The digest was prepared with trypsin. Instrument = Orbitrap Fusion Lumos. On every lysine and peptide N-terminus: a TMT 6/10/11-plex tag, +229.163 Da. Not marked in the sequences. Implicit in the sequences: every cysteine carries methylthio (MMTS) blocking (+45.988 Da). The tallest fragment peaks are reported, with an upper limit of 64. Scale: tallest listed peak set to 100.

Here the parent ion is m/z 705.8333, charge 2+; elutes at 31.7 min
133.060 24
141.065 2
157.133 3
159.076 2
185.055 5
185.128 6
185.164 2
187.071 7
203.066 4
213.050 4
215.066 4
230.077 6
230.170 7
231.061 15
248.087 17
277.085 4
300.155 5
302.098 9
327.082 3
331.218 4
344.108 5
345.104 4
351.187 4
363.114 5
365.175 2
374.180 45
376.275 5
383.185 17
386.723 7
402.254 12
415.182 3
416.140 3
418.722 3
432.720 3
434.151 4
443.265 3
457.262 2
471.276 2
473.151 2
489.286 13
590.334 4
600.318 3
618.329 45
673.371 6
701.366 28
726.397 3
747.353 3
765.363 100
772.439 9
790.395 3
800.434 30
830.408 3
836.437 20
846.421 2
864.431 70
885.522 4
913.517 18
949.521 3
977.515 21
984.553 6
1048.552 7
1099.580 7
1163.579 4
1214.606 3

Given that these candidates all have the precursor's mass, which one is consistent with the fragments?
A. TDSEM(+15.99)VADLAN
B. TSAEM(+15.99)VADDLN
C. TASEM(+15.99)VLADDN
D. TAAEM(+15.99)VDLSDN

Answer: C

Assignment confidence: almost certain, 99%
Fragment assignments:
133.06	y1
248.09	y2
363.11	y3
434.15	y4
331.22	b1
402.25	b2
489.29	b3
618.33	b4
765.36	b5
864.43	b6
977.52	b7
1048.55	b8
1163.58	b9
230.08	y2-H2O
231.06	y2-NH3
345.10	y3-H2O
416.14	y4-H2O
471.28	b3-H2O
600.32	b4-H2O
701.37	b5-CH4SO
747.35	b5-H2O
800.43	b6-CH4SO
846.42	b6-H2O
913.52	b7-CH4SO
984.55	b8-CH4SO
1099.58	b9-CH4SO
1214.61	b10-CH4SO
590.33	a4
836.44	a6
949.52	a7
141.07	int(AS-H2O)
157.13	int(LA-CO)
159.08	int(AS)
185.13	int(LA)
187.07	int(AD)
277.09	int(EM(+15.99))
300.16	int(LAD)
302.10	int(ADD)
415.18	int(LADD)
230.17	whole tag